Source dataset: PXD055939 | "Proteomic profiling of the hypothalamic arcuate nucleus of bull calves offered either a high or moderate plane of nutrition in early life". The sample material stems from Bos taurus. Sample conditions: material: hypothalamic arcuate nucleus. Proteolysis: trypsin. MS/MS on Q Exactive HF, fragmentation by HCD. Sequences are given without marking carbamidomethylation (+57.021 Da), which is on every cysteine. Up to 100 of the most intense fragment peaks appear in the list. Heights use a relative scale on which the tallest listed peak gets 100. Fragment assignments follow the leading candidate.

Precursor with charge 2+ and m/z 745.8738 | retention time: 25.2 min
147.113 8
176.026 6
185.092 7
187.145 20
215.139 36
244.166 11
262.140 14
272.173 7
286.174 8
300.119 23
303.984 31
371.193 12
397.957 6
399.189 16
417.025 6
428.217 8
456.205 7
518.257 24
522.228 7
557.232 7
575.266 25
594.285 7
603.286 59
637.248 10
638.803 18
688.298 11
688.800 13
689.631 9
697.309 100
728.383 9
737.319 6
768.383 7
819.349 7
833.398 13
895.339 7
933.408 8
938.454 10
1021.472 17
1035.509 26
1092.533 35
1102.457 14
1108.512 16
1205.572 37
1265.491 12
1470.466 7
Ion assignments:
147.113 → y1
187.145 → a2
215.139 → b2
244.166 → y2
286.174 → b3
594.285 → y13-H2O++
603.286 → y13++
638.803 → y14++
833.398 → y9
1021.472 → y11
1108.512 → y12
1205.572 → y13
Best hit: TLAPSSTSSSGAEAPK [90%]
Formula: C61H103N17O26
Theoretical neutral mass: 1489.7260 Da
Intensity explained: 34%
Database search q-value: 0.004
Taxon: Bos taurus
Precursor neutral mass: 1489.733 Da
Residues whose order the peaks leave open: T1-L2, S6-T7, S8-A14